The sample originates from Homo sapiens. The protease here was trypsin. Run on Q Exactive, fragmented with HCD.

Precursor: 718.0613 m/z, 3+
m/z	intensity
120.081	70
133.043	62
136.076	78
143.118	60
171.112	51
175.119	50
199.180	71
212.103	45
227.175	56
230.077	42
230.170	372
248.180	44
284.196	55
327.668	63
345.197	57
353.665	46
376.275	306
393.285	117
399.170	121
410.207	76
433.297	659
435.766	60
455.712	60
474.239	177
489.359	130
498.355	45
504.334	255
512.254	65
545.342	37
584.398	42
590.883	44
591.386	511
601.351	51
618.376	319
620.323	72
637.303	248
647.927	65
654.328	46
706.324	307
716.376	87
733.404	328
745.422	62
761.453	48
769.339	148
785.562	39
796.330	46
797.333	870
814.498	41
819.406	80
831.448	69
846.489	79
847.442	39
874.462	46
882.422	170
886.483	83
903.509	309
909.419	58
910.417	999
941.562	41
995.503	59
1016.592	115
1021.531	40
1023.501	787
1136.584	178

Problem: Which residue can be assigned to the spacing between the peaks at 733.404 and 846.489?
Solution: The gap is 113.085, which matches leucine or isoleucine (L/I), residue mass 113.084.

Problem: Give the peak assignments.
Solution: y1 +K[TMT6plex] 376.275, y2 +G 433.297, y3 +A 504.334, y4 +N 618.376, y5 +D 733.404, y6 +L 846.489, y7 +G 903.509, y8 +L 1016.592, b1 +[TMT6plex]-D 345.197, b2 +E 474.239, b3 +Y 637.303, b4 +C[Carbamidomethyl] 797.333, b5 +I 910.417, b6 +L 1023.501, b7 +I 1136.584, y4-NH3 601.351, y5-NH3 716.376, y7-NH3 886.483, a4 769.339, a5 882.422, a6 995.503, int. LG-CO 143.118, int. LG 171.112, int. IL-CO 199.180, int. IL 227.175, int. DN 230.077, int. ILG 284.196, immonium C(cam) 133.043, immonium Y 136.076, tag ion 230.170

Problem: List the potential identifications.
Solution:
1. [TMT6plex]-DEYC[Carbamidomethyl]ILILGLDNAGK[TMT6plex] - 0.99

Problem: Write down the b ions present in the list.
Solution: b1, b2, b3, b4, b5, b6 and b7.

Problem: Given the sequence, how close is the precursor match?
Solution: Taking 718.0623 as the calculated m/z, the error equals -1.4 ppm.

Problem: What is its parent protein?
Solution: ADP-ribosylation factor-related protein 1 (ARFRP1, Q13795), residues 16 to 30.

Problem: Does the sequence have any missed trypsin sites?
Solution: Zero missed sites.